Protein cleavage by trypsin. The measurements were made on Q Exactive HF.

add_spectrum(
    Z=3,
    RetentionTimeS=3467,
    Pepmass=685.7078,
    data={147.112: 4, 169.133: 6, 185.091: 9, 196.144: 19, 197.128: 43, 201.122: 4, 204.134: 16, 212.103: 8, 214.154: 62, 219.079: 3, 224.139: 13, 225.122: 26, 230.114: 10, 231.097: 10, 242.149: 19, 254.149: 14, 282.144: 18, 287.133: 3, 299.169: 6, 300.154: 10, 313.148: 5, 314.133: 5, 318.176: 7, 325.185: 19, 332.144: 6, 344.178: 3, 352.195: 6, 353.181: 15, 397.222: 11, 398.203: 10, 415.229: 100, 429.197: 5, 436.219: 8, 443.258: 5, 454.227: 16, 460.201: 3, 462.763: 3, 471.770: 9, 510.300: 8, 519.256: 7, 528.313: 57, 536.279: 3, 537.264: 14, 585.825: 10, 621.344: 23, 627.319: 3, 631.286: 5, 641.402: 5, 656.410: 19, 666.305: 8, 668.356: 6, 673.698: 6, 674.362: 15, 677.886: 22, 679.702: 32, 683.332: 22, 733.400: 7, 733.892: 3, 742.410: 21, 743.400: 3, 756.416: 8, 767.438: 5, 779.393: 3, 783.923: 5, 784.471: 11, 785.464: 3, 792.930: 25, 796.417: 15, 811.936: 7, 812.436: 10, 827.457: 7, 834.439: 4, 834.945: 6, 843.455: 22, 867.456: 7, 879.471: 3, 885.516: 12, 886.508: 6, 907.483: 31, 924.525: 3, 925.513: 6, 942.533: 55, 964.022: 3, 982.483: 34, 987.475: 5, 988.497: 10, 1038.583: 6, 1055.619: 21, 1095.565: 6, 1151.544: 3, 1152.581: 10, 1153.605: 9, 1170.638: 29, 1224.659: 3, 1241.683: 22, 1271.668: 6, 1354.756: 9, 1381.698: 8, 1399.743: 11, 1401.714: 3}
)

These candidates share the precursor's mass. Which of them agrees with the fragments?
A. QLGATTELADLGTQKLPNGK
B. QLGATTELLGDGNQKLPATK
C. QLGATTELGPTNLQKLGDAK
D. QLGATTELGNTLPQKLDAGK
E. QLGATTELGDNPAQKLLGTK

Answer: A

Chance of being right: 99%
Marked peaks:
- 147.11: y(1)
- 204.13: y(2)
- 212.10: PN internal
- 214.15: a(2)
- 224.14: b(2)-H2O
- 225.12: b(2)-NH3
- 230.11: TQ internal
- 231.10: TE internal
- 242.15: b(2)
- 282.14: b(3)-NH3
- 287.13: GTQ internal
- 299.17: b(3)
- 300.15: LAD internal
- 314.13: TTE-H2O internal
- 318.18: y(3)
- 325.19: LPN internal
- 332.14: TTE internal
- 344.18: TEL internal
- 352.20: b(4)-H2O
- 353.18: b(4)-NH3
- 398.20: y(4)-NH3
- 415.23: y(4)
- 429.20: ELAD internal
- 443.26: y(8)++
- 454.23: b(5)-NH3
- 462.76: y(9)-H2O++
- 471.77: y(9)++
- 528.31: y(5)
- 585.83: y(11)++
- 621.34: y(12)++
- 656.41: y(6)
- 677.89: y(13)++
- 679.70: precursor-H2O+++
- 683.33: b(7)-H2O
- 733.40: y(14)-H2O++
- 733.89: y(14)-NH3++
- 742.41: y(14)++
- 767.44: y(7)-NH3
- 783.92: y(15)-H2O++
- 784.47: y(7)
- 792.93: y(15)++
- 796.42: b(8)-H2O
- 811.94: b(16)-H2O++
- 812.44: b(16)-NH3++
- 834.95: y(16)-NH3++
- 843.46: y(16)++
- 867.46: b(9)-H2O
- 885.52: y(8)
- 907.48: y(18)++
- 924.53: y(9)-H2O
- 925.51: y(9)-NH3
- 942.53: y(9)
- 964.02: y(19)++
- 982.48: b(10)-H2O
- 1038.58: y(10)-NH3
- 1055.62: y(10)
- 1095.57: b(11)-H2O
- 1152.58: b(12)-H2O
- 1170.64: y(11)
- 1224.66: y(12)-NH3
- 1241.68: y(12)
- 1354.76: y(13)
- 1381.70: b(14)-H2O